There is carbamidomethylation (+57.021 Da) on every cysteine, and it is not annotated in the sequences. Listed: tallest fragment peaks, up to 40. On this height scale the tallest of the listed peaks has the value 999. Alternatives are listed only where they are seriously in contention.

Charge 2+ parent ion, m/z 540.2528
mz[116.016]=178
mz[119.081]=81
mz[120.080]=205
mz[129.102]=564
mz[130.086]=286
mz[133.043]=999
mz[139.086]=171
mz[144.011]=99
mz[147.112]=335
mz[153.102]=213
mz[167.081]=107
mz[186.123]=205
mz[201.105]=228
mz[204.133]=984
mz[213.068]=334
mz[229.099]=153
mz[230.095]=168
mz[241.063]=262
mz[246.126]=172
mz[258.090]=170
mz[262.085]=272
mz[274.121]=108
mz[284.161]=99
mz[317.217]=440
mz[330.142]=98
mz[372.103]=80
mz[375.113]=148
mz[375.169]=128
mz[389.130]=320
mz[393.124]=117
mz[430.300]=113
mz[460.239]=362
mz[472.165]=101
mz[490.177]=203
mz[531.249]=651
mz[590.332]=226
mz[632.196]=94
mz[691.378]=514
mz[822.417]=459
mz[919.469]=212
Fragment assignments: 133.04 a1; 204.13 y2; 531.25 precursor-H2O^2; 129.10 y1-H2O; 691.38 y6; 822.42 y7; 317.22 y3; 460.24 y8^2; 147.11 y1; 389.13 b3; 130.09 y1-NH3; 262.09 int TC; 201.11 int PM-CO; 590.33 y5; 919.47 y8; 186.12 y2-H2O; 490.18 b4; 246.13 int CI-CO; 258.09 b2; 230.10 a2; 229.10 int PM; 375.11 int MTC-H2O; 375.17 int TCI; 393.12 int MTC; 430.30 y4; 274.12 int CI; 472.17 b4-H2O; 632.20 b5-H2O
Putative IDs:
- CPMTCILGK (0.99)
PTMs: only the fixed ones; Monoisotopic mass: 1078.4973 Da; Precursor mass error: -5.8 ppm; Explained intensity: 82%; Species: Homo sapiens; Measured neutral mass: 1078.491 Da; Residues the ladder does not order: none

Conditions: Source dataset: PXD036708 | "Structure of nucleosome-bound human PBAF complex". The analysed material came from Homo sapiens. Structural study of the recombinant 13-subunit human PBAF chromatin remodeling complex bound to an in vitro acetylated nucleosome in the ADP-BeF3 state. Cross-linking mass spectrometry of the PBAF-nucleosome complex supported cryo-EM model building; the three runs are repeat injections of one cross-linked sample. PBAF (expressed in Expi293F cells) mixed 1:1 with acetylated nucleosome plus ADP-BeF3, cross-linked with DSS, acetone precipitated, reduced, alkylated, trypsin digested, C18 desalted; EASY-nLC, Q Exactive DDA, pLink2 analysis. Experimental condition: strain: Expi293F; material: purified recombinant PBAF complex bound to acetylated nucleosome; treatment: DSS cross-linking with ADP-BeF3. The digesting enzyme was trypsin. Instrument and fragmentation method: Q Exactive, HCD.